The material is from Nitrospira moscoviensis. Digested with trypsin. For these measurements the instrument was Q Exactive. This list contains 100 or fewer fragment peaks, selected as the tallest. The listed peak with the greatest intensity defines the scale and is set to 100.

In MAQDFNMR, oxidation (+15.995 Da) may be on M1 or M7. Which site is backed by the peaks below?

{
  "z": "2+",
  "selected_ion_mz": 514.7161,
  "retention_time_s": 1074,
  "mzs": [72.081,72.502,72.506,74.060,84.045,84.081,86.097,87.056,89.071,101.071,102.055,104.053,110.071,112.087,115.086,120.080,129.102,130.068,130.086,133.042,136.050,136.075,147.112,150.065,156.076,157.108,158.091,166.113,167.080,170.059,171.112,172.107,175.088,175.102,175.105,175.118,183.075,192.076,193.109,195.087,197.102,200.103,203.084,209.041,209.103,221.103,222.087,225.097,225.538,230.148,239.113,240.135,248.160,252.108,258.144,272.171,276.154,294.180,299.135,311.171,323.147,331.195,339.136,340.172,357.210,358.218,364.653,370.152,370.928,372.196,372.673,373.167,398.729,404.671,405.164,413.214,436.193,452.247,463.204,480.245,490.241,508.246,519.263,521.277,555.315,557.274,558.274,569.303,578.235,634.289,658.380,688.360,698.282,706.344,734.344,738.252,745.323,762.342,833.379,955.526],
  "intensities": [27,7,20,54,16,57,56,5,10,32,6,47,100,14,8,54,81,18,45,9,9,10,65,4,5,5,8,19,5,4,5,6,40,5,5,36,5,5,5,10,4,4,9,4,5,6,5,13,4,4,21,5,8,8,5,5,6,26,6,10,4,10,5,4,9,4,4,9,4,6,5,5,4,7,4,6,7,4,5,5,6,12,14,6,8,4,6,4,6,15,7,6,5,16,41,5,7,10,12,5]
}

The modification sits at M7, so the peptide is MAQDFNM[+15.9949]R. M7 fits b2 at 203.084, y3 at 436.193 and y5 at 698.282; the alternative, M1, fails to.

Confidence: good, 85%
Assigned peaks: 175.118: y1, 436.193: y3, 698.282: y5, 203.084: b2, 157.108: y1-H2O, 158.091: y1-NH3, 404.671: y6-H2O++, 405.164: y6-NH3++, 175.088: a2, 84.045: imm Q-NH3, 87.056: imm N, 101.071: imm Q, 104.053: imm M, 112.087: imm R-NH3, 120.080: imm F